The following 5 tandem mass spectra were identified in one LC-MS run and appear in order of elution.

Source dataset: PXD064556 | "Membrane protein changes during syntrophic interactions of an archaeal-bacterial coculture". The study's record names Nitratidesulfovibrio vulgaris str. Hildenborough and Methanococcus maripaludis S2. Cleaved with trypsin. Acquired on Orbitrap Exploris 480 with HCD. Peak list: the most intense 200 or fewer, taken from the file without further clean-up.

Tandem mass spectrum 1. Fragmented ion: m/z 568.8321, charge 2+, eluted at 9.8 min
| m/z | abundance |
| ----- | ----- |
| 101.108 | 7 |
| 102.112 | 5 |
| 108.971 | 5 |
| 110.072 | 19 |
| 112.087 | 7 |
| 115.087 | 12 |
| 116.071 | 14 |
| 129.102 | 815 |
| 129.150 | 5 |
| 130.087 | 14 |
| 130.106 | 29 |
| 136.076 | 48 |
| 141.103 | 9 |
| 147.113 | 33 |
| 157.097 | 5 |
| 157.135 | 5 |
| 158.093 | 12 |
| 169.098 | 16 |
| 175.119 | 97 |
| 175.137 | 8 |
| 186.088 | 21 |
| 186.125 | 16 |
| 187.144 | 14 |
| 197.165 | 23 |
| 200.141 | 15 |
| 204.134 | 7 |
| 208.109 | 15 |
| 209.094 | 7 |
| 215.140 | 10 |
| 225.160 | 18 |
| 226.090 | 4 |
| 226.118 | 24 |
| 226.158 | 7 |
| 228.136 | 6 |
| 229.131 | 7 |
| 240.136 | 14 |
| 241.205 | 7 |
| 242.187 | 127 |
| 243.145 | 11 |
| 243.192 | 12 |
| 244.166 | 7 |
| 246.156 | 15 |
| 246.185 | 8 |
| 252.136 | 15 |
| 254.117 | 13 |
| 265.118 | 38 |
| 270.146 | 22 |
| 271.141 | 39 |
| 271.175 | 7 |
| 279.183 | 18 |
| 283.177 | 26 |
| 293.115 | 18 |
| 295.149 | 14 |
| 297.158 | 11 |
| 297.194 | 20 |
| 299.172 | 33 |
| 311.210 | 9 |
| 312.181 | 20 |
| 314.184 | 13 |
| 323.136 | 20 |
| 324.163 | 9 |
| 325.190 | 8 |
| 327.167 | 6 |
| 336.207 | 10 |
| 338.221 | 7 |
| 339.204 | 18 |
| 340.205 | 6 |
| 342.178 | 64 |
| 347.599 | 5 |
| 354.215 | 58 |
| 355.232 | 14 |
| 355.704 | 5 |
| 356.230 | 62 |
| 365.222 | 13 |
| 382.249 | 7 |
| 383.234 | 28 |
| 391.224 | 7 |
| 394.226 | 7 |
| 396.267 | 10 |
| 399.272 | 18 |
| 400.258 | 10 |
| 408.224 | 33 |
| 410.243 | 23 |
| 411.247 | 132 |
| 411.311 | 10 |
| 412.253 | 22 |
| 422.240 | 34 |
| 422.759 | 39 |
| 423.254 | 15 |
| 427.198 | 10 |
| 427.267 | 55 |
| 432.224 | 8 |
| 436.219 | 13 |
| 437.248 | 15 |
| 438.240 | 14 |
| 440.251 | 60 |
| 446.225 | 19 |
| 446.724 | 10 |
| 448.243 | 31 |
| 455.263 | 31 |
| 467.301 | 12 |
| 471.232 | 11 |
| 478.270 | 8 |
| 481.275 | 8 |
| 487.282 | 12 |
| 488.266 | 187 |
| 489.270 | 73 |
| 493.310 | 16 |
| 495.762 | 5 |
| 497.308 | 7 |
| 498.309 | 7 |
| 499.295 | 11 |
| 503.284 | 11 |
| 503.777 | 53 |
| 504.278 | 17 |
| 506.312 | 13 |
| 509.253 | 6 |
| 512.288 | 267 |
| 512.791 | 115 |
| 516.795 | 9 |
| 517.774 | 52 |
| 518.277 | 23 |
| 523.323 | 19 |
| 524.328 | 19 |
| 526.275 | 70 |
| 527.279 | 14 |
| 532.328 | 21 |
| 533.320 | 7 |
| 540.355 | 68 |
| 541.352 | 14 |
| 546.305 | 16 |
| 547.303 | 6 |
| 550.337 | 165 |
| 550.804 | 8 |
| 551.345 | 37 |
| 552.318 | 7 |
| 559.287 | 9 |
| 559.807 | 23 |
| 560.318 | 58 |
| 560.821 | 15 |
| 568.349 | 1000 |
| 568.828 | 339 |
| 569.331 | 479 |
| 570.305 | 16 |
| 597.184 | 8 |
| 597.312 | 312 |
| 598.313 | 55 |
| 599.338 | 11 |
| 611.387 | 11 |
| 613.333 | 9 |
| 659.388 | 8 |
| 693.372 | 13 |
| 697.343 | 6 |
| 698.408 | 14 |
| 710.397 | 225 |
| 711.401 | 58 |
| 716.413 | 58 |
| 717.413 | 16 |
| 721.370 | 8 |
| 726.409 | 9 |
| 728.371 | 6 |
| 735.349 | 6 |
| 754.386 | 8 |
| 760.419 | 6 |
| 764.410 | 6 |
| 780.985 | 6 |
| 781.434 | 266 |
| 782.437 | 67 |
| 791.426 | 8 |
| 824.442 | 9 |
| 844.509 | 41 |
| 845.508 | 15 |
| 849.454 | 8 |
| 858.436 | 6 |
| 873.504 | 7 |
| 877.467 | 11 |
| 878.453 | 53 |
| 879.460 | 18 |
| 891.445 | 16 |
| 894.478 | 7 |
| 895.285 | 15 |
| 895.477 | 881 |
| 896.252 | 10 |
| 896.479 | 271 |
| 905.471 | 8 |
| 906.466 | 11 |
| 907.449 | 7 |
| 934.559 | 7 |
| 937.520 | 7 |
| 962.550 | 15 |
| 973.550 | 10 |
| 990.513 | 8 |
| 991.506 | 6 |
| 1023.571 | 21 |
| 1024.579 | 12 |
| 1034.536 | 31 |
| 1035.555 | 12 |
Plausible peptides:
1. IKNAIADVHR: 99%
PTMs: none
Elemental formula: C49H85N17O14
Backbone bonds with an ion: 9 of 9
Source protein: DUF356 domain-containing protein (MMP1473, Q6LX79)
Order taken from the database: none
Assigned peaks: 101.11 Imm-K, 110.07 Imm-H, 112.09 Imm-R-NH3, 158.09 y1-NH3, 175.12 y1, 186.09 internal NA, 225.16 b2-NH3, 242.19 b2, 243.15 internal KN, 243.19 b2+i, 295.15 y2-NH3, 297.19 b6-H2O^2, 299.17 internal NAI, 312.18 y2, 314.18 internal KNA, 338.22 b3-H2O, 339.20 b3-NH3, 340.21 b3-NH3+i, 355.70 y6^2, 356.23 b3, 391.22 y7^2, 399.27 a4, 410.24 b4-NH3, 411.25 y3, 412.25 y3+i, 427.27 b4, 448.24 y8^2, 503.28 y9-H2O^2, 503.78 y9-NH3^2, 504.28 y9-NH3^2+i, 509.25 y4-NH3, 512.29 y9^2, 512.79 y9^2+i, 523.32 b5-NH3, 526.28 y4, 527.28 y4+i, 540.36 b5, 560.32 precursor-NH3^2, 560.82 precursor-NH3^2+i, 568.83 precursor^2, 569.33 precursor^2+i, 597.31 y5, 598.31 y5+i, 611.39 b6, 693.37 y6-NH3, 710.40 y6, 711.40 y6+i, 764.41 y7-NH3, 781.43 y7, 782.44 y7+i, 877.47 y8-H2O, 878.45 y8-NH3, 879.46 y8-NH3+i, 895.48 y8, 896.48 y8+i, 962.55 b9, 1023.57 y9, 1024.58 y9+i

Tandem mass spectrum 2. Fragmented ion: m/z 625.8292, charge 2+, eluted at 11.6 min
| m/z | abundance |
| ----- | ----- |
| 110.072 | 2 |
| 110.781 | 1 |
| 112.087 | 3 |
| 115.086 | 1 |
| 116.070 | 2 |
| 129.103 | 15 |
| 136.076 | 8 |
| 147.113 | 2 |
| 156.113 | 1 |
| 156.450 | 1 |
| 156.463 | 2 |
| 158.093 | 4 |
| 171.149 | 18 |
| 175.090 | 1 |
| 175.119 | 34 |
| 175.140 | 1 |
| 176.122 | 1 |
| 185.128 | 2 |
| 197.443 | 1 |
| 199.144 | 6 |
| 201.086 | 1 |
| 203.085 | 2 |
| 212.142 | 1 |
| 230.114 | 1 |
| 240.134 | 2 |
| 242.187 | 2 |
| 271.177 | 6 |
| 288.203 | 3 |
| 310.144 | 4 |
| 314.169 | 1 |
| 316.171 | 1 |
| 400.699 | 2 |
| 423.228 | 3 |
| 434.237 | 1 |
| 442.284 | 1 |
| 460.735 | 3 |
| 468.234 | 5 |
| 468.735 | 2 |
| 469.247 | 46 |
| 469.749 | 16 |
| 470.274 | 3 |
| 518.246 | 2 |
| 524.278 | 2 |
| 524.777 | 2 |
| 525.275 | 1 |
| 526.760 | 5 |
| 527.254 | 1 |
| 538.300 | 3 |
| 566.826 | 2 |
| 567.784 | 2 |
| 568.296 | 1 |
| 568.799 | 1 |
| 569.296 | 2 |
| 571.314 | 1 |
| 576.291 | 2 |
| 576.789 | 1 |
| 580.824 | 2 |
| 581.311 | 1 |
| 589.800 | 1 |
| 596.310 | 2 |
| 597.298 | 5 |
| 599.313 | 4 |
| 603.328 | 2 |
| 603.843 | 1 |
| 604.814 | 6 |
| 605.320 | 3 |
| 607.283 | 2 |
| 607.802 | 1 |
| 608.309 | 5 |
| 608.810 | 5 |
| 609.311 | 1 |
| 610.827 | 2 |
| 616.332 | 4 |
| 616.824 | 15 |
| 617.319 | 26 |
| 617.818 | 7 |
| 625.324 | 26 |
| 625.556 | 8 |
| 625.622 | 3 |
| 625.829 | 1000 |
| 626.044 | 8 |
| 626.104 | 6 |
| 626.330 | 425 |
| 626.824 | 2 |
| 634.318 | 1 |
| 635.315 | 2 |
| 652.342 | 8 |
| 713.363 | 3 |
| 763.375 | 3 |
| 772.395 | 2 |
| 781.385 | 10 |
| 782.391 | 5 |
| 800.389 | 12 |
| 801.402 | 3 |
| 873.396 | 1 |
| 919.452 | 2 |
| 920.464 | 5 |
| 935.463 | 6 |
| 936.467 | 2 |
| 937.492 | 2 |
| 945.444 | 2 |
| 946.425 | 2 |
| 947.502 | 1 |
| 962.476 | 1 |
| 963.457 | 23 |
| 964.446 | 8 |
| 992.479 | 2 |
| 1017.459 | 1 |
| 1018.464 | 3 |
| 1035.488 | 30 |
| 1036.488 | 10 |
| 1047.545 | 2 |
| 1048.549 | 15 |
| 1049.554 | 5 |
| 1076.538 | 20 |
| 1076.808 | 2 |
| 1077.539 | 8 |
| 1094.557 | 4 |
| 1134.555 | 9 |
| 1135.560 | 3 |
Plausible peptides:
1. VVDRENSYIR: 99%
PTMs: none
Elemental formula: C53H87N17O18
Backbone bonds with an ion: 9 of 9
Source protein: Polyferredoxin (ehbK, Q6LWT2)
Order taken from the database: none
Assigned peaks: 112.09 Imm-R-NH3, 136.08 Imm-Y, 158.09 y1-NH3, 171.15 a2, 175.12 y1, 176.12 y1+i, 199.14 b2, 271.18 y2-NH3, 288.20 y2, 314.17 b3, 400.70 b7^2, 434.24 y3-NH3, 460.74 y7-NH3^2, 469.25 y7^2, 469.75 y7^2+i, 470.27 b4, 518.25 y8-NH3^2, 526.76 y8^2, 538.30 y4, 567.78 y9-NH3^2, 576.29 y9^2, 576.79 y9^2+i, 581.31 b5-H2O, 599.31 b5, 616.82 precursor-H2O^2, 617.32 precursor-NH3^2, 617.82 precursor-NH3^2+i, 625.83 precursor^2, 626.33 precursor^2+i, 635.32 y5-NH3, 652.34 y5, 713.36 b6, 763.38 y6-H2O, 772.40 a7, 781.39 y6, 782.39 y6+i, 800.39 b7, 920.46 y7-NH3, 935.46 a8, 936.47 a8+i, 937.49 y7, 945.44 b8-H2O, 946.43 b8-NH3, 963.46 b8, 1035.49 y8-NH3, 1036.49 y8-NH3+i, 1048.55 a9, 1049.55 a9+i, 1076.54 b9, 1077.54 b9+i, 1134.56 y9-NH3, 1135.56 y9-NH3+i

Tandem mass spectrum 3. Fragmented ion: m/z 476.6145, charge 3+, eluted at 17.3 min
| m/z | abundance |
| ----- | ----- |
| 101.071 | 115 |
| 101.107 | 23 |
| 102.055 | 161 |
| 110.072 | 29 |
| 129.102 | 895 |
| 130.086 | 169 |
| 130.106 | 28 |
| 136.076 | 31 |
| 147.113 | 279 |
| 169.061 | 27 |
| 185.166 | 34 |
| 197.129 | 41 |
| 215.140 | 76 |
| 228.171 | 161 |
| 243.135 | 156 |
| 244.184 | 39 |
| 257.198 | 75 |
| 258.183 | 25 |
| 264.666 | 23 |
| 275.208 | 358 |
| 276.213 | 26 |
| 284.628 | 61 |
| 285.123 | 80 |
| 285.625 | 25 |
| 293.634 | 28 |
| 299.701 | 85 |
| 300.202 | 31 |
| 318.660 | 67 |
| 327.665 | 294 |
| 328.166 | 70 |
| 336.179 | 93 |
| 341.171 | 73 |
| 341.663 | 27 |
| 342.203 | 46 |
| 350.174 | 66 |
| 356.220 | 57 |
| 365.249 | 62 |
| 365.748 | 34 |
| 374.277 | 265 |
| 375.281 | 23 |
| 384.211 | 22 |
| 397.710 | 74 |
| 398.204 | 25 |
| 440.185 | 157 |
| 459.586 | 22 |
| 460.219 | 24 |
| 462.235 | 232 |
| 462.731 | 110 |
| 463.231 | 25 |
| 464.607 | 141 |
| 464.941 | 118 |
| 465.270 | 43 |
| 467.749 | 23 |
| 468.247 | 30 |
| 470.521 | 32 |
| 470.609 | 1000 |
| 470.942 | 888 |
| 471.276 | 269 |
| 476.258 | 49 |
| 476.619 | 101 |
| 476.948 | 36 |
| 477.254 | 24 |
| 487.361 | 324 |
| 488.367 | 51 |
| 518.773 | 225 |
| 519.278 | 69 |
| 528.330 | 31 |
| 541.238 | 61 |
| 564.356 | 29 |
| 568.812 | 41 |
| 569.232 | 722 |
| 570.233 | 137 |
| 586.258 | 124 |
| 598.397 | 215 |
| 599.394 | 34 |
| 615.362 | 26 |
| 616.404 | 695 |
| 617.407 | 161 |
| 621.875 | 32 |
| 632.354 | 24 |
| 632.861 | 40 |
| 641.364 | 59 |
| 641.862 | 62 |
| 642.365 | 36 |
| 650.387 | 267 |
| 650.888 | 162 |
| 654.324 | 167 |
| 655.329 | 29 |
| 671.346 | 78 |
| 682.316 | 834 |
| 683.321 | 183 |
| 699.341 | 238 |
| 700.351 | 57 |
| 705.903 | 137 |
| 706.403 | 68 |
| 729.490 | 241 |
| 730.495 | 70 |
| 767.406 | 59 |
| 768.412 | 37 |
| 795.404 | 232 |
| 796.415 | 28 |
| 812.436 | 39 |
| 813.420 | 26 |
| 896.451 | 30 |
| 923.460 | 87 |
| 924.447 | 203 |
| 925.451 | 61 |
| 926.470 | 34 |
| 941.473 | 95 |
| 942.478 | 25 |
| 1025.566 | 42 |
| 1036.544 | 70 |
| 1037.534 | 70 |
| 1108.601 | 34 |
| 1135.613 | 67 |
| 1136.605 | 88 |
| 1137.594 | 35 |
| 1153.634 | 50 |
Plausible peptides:
1. QGDREIIEIVKK: 99%
PTMs: none
Elemental formula: C62H110N18O20
Backbone bonds with an ion: 9 of 11
Source protein: 3-phosphoshikimate 1-carboxyvinyltransferase (aroA, Q6LXY8)
Order taken from the database: D3-E5
Assigned peaks: 101.07 a1, 101.11 Imm-K, 102.06 Imm-E, 129.10 y1-H2O, 130.09 y1-NH3, 130.11 y1-H2O+i, 147.11 y1, 169.06 b2-NH3, 215.14 internal EI-CO, 228.17 internal VK, 243.14 internal EI, 244.18 y4^2, 257.20 y2-H2O, 258.18 y2-NH3, 275.21 y2, 276.21 y2+i, 284.63 b5-H2O^2, 285.12 b5-NH3^2, 285.63 b5-NH3^2+i, 293.63 b5^2, 299.70 y5-H2O^2, 300.20 y5-H2O^2+i, 341.17 b6-H2O^2, 341.66 b6-NH3^2, 342.20 internal EIV, 350.17 b6^2, 356.22 internal EII, 365.25 y6^2, 365.75 y6^2+i, 374.28 y3, 375.28 y3+i, 397.71 b7-H2O^2, 398.20 b7-NH3^2, 462.24 b8-H2O^2, 462.73 b8-NH3^2, 463.23 b8-NH3^2+i, 470.61 precursor-H2O^3, 470.94 precursor-H2O^3+i, 471.28 precursor-H2O^3+2i, 487.36 y4, 488.37 y4+i, 518.77 b9-H2O^2, 519.28 b9-H2O^2+i, 569.23 b5-NH3, 570.23 b5-NH3+i, 586.26 b5, 598.40 y5-H2O, 616.40 y5, 617.41 y5+i, 621.88 y10^2, 632.35 b11-H2O^2, 641.36 b11^2, 641.86 b11^2+i, 642.37 b11^2+2i, 650.39 y11^2, 650.89 y11^2+i, 671.35 a6, 682.32 b6-NH3, 683.32 b6-NH3+i, 699.34 b6, 729.49 y6, 730.50 y6+i, 795.40 b7-NH3, 796.42 b7-NH3+i, 812.44 b7, 923.46 b8-H2O, 924.45 b8-NH3, 925.45 b8-NH3+i, 941.47 b8, 942.48 b8+i, 1036.54 b9-H2O, 1037.53 b9-NH3, 1135.61 b10-H2O, 1136.61 b10-NH3, 1153.63 b10

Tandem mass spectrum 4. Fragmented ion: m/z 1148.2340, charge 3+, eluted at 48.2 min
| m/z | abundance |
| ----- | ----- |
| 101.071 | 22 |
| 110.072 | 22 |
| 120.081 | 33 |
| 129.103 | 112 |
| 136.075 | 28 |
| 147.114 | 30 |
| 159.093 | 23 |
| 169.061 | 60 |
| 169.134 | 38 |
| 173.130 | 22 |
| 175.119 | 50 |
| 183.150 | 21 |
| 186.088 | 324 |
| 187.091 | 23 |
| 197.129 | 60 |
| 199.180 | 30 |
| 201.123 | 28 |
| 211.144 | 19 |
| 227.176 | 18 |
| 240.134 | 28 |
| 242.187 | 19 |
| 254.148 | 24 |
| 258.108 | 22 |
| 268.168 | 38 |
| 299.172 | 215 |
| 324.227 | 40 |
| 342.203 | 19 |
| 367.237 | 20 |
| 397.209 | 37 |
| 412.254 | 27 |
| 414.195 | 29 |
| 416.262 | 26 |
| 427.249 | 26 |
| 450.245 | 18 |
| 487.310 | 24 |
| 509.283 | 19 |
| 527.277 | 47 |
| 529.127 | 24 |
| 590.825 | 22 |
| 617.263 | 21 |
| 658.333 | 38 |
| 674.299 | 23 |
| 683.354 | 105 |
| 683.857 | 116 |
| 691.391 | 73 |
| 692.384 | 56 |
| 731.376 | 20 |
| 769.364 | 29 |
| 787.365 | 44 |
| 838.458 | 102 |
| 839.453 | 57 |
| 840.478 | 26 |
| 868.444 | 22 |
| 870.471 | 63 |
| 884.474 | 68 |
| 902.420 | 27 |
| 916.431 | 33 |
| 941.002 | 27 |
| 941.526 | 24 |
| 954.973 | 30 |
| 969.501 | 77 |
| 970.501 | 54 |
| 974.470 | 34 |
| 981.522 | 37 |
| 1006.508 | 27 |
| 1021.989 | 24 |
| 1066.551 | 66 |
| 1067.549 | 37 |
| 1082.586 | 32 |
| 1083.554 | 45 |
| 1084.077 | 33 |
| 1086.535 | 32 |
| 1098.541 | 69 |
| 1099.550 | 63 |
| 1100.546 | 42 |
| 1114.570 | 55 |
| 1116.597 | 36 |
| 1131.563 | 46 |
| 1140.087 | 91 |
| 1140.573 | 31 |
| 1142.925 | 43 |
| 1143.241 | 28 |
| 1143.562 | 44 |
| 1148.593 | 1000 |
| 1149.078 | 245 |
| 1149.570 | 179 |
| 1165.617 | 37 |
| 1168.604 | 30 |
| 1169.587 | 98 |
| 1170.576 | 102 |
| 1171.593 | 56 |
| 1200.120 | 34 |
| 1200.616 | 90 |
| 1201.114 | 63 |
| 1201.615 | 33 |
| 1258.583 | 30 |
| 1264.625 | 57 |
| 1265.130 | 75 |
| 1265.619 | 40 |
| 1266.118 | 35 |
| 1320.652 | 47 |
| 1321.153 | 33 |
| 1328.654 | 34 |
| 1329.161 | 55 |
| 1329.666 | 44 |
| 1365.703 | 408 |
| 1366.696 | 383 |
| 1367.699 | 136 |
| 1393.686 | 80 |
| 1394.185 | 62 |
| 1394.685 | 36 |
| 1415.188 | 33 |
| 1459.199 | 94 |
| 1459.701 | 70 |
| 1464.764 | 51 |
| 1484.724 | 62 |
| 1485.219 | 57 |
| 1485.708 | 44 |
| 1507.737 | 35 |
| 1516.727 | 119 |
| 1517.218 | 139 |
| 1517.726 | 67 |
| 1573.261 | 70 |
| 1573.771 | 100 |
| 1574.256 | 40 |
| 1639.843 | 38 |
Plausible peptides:
1. GQILDMEQEGDM[+15.9949]SIIKSSVPVAEMFGFAGAIR: 99%
PTMs: oxidation on M12
Elemental formula: C149H240N38O49S3
Backbone bonds with an ion: 17 of 31
Source protein: Elongation factor 2 (fusA, Q6LXI2)
Order taken from the database: G1-Q2, G10-S18, P20-V21, G26-A28, G29-I31
Assigned peaks: 101.07 Imm-Q, 120.08 Imm-F, 169.06 b2-NH3, 175.12 y1, 186.09 b2, 187.09 b2+i, 268.17 internal PVA, 299.17 b3, 342.20 internal ILD, 367.24 internal VPVA, 397.21 internal PVAE, 412.25 b4, 416.26 y4, 527.28 b5, 658.33 b6, 683.35 y13^2, 683.86 y13^2+i, 691.39 y7, 769.36 b7-H2O, 787.37 b7, 838.46 y8, 969.50 y9, 970.50 y9+i, 1086.54 y30^3, 1098.54 y10, 1099.55 y10+i, 1100.55 y10+2i, 1169.59 y11, 1200.12 y23^2, 1200.62 y23^2+i, 1201.11 y23^2+2i, 1201.62 y23^2+3i, 1264.63 y24^2, 1265.13 y24^2+i, 1328.65 y25^2, 1329.16 y25^2+i, 1329.67 y25^2+2i, 1365.70 y13, 1366.70 y13+i, 1367.70 y13+2i, 1464.76 y14

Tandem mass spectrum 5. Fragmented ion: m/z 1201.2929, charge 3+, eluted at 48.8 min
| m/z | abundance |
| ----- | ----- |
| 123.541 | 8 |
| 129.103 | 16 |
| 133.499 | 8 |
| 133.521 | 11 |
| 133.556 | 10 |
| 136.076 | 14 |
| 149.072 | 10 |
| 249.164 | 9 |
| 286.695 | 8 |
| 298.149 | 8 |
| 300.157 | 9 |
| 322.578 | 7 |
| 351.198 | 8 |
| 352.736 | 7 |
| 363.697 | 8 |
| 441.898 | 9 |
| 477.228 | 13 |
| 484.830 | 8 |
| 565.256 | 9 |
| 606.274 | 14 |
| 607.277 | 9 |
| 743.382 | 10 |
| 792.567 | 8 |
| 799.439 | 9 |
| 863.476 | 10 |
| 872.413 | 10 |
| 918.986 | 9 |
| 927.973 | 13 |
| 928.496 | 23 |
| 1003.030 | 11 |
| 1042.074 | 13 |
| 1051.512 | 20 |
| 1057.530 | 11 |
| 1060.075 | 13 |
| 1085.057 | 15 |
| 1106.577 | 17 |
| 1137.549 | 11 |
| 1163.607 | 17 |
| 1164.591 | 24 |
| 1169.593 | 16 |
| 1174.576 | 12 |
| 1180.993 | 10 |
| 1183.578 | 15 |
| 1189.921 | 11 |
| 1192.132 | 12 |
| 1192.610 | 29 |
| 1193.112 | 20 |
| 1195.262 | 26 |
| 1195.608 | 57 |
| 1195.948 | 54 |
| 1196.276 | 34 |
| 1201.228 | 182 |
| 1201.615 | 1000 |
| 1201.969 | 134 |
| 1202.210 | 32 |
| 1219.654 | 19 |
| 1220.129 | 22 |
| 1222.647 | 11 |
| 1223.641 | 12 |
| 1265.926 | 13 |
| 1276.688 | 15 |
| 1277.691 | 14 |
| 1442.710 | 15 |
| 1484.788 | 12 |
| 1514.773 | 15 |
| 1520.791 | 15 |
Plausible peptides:
1. YILATVHRAENTDIKENLENIINAFIESNEK: 90%
PTMs: none
Elemental formula: C158H253N43O53
Backbone bonds with an ion: 9 of 30
Source protein: UDP-N-acetylglucosamine 2-epimerase homolog (MMP0357, Q6M0B4)
Order taken from the database: Y1-T5, V6-D13, N17-I21, N23-I26, S28-K31
Assigned peaks: 129.10 y1-H2O, 136.08 Imm-Y, 249.16 a2, 477.23 y4, 606.27 y5, 607.28 y5+i, 799.44 b14^2, 863.48 b15^2, 918.99 b16-H2O^2, 927.97 b16^2, 1003.03 y17^2, 1051.51 y9, 1164.59 y10, 1195.26 precursor-H2O^3, 1219.65 b21^2, 1484.79 b13, 1520.79 y26^2